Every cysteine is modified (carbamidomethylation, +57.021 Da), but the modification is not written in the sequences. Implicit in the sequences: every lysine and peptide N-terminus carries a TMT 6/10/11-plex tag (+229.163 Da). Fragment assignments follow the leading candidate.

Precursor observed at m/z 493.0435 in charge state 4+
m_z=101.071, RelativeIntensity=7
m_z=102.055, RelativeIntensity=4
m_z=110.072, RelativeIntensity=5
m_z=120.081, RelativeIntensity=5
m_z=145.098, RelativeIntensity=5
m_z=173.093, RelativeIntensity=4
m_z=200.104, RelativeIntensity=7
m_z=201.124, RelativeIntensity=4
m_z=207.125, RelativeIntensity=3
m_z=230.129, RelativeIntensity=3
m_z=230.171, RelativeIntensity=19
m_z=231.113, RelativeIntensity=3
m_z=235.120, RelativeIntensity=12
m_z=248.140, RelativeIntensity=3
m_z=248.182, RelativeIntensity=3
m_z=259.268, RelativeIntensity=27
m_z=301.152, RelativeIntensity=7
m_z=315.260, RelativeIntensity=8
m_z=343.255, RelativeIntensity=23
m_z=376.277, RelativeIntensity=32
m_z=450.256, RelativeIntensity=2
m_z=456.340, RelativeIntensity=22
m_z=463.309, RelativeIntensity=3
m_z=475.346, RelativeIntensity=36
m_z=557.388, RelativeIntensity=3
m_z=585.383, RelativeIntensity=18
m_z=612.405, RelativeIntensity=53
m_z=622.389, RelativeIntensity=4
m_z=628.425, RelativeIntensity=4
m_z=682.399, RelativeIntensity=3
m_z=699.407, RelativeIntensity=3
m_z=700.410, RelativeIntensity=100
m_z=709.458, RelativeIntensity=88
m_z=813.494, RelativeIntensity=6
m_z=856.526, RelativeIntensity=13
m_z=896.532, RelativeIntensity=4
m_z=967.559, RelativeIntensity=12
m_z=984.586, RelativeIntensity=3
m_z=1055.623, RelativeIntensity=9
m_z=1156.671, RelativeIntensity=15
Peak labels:
mz,ion
700.41,b4
709.46,y4
612.41,y3
475.35,y2
376.28,y1
343.26,b1
456.34,b2
230.17,intact tag
585.38,b3
1156.67,y8
856.53,y5
235.12,int(PH)
1055.62,y7
315.26,a1
301.15,int(TAQ)
200.10,int(AQ)
101.07,Imm-Q
813.49,b5
120.08,Imm-F
145.10,int(TA-CO)
110.07,Imm-H
173.09,int(TA)
102.06,Imm-E
896.53,b6-H2O
682.40,b4-H2O
984.59,y6
557.39,a3
207.13,int(PH-CO)
Likeliest peptide: IIEDITAQFPHVK
How sure: 99%
Modified residues: only the fixed ones; Formula: C86[13C]8H151N19[15N]2O24; Mass error: -0.1 ppm; Share of listed intensity explained: 88%; Bonds covered: 12 of 12; Neutral mass: 1968.145 Da

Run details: Species of origin: Bacillus subtilis PY79. Digestion enzyme: trypsin. The data come from Orbitrap Fusion.